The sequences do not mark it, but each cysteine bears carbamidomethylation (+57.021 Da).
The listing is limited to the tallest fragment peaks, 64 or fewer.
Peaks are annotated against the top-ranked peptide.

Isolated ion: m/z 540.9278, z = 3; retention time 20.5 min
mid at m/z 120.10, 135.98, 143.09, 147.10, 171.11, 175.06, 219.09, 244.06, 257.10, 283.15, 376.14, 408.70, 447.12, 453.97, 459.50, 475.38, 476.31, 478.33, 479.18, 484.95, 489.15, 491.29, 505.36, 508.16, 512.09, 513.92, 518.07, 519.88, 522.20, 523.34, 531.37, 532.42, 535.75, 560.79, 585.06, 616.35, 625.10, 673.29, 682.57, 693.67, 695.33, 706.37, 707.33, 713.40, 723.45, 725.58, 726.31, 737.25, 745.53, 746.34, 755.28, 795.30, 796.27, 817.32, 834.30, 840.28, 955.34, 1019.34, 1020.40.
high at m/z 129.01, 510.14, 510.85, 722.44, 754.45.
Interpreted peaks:
ion	m/z
y(1) +R	175.06
y(3) +SN	376.14
y(4) +V	475.38
y(6) +M[+15.9949]D	737.25
y(9) +PGK	1019.34
y(9)(2+)	510.14
y(10)(2+) +T	560.79
y(11)(2+) +Q	625.10
y(12)(2+) +D	682.57
y(14)(2+) +GS	754.45
b(2) +LG	171.11
a(2)	143.09
y(9) M+1	1020.40
Ranking:
#1 LGSDQTPGKM[+15.9949]DVSNR 99%
Chemical formula: C64H109N21O26S
Calculated monoisotopic mass: 1619.7573 Da
Precursor mass error: +2.6 ppm
Share of listed intensity explained: 28%
Bond coverage: 10 of 14
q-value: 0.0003
Stretches of unproven order: P7-K9, M10-D11, S13-N14

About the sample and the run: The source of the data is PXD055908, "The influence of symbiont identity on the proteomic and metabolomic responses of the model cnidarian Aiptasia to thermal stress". The sample comes from Exaiptasia diaphana. Host fraction separated from symbionts by centrifugation, freeze-dried; proteins from metabolite-extraction pellet by filter-aided prep (SDC, reduction, alkylation, trypsin), C18 desalting; nanoLC C18 gradient, Orbitrap Fusion Lumos DDA top-20 HCD, ion-trap MS2. Sample details: material: host tissue fraction (symbionts removed). The protease used was trypsin. Data were collected with HCD fragmentation on Orbitrap Fusion Lumos. MS2 resolution: low (0.5 m/z tolerance).